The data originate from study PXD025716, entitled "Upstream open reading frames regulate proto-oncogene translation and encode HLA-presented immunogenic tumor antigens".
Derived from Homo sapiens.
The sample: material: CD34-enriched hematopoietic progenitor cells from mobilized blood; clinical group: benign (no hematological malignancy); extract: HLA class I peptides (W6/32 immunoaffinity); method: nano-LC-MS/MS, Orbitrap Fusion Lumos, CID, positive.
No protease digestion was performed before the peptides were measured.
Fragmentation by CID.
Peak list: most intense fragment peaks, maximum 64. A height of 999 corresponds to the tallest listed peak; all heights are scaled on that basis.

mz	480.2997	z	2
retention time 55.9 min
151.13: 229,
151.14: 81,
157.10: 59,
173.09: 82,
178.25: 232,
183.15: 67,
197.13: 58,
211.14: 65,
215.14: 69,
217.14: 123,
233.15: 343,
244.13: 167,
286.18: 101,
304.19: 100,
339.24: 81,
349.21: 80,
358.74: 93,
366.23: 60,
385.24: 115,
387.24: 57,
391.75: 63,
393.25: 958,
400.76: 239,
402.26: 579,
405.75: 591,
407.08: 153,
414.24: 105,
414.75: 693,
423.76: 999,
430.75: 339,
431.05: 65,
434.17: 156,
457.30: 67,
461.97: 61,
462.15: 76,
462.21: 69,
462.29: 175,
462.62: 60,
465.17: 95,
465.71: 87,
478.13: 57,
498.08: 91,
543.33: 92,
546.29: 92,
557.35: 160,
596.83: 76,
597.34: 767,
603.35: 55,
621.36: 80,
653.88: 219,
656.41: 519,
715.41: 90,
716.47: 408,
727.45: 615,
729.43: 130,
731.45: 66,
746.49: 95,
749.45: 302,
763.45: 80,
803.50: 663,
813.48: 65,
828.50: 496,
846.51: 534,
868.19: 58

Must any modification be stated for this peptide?
No modification to report.

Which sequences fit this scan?
IPKFAVATL
ID confidence: confident

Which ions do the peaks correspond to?
173.09 [internal-AT] | 183.15 [a2] | 211.14 [b2] | 215.14 [y2-H2O] | 233.15 [y2] | 286.18 [y3-H2O] | 304.19 [y3] | 339.24 [b3] | 366.23 [y7-H2O++] | 385.24 [y4-H2O] | 405.75 [b8-H2O++] | 414.75 [b8++] | 423.76 [y8++] | 543.33 [internal-PKFAV] | 557.35 [b5] | 603.35 [y6-H2O] | 621.36 [y6] | 656.41 [b6] | 727.45 [b7] | 731.45 [y7-H2O] | 749.45 [y7] | 828.50 [b8] | 846.51 [y8]

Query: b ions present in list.
b2, b3, b5, b6, b7 and b8.

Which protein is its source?
Proteasome subunit beta type-6 (PSMB6, P28072), residues 228 to 236.

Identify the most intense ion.
That peak, m/z 423.76, is y8++: the last 8 residues (PKFAVATL), charge 2+.